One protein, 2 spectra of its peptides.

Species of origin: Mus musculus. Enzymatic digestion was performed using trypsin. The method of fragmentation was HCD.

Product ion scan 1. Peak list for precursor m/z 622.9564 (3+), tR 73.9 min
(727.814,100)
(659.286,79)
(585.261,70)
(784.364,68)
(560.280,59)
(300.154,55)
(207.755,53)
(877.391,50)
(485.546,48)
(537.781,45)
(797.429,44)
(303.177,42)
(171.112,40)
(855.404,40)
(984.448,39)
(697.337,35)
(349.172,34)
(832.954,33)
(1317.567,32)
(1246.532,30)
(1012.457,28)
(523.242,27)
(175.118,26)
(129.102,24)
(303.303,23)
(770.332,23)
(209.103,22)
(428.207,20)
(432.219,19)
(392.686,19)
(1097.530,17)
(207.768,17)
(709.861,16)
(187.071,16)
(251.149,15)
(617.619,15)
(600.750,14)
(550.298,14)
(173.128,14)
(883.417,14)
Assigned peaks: 171.11: b(2)+ | 175.12: y(1)+ | 187.07: internal-GE | 209.10: internal-HA | 251.15: internal-LH | 300.15: b(3)+ | 303.18: y(2)+ | 349.17: y(5)++ | 392.69: y(6)++ | 428.21: y(7)++ | 432.22: y(3)+ | 523.24: y(13)+++ | 550.30: b(5)+ | 560.28: y(4)+ | 585.26: y(15)+++ | 659.29: y(11)++ | 697.34: y(5)+ | 727.81: y(12)++ | 770.33: b(7)+ | 784.36: y(6)+ | 855.40: y(7)+ | 877.39: y(15)++ | 883.42: b(8)+ | 984.45: y(8)+ | 1012.46: b(9)+ | 1097.53: y(9)+ | 1246.53: y(10)+ | 1317.57: y(11)+
Top hit: IGELHAC(mmts)IEASHQEQR (confidence 99%)

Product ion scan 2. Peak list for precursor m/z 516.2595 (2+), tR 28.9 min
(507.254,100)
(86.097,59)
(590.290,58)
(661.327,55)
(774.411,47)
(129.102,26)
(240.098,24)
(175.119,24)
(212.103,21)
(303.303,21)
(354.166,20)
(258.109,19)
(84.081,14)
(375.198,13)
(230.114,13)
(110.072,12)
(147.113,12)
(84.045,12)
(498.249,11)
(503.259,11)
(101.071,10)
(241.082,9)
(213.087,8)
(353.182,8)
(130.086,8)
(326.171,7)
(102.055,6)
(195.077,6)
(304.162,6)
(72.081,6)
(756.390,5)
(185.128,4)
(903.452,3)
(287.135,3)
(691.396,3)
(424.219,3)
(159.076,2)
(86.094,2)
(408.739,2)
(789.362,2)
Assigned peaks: 84.05: imm E-H2O | 86.10: imm L/I | 101.07: a(1)+ | 102.06: imm E | 159.08: internal-AS | 175.12: y(1)+ | 185.13: internal-LA | 230.11: a(2)+ | 240.10: b(2)-H2O+ | 241.08: b(2)-NH3+ | 258.11: b(2)+ | 287.14: y(2)-NH3+ | 304.16: y(2)+ | 353.18: b(3)-H2O+ | 354.17: b(3)-NH3+ | 375.20: y(3)+ | 424.22: b(4)-H2O+ | 503.26: y(4)+ | 507.25: p-H2O++ | 590.29: y(5)+ | 661.33: y(6)+ | 774.41: y(7)+ | 903.45: y(8)+
Top hit: QELASQAER (confidence 99%)

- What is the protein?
  Nuclear mitotic apparatus protein 1 (Numa1, E9Q7G0).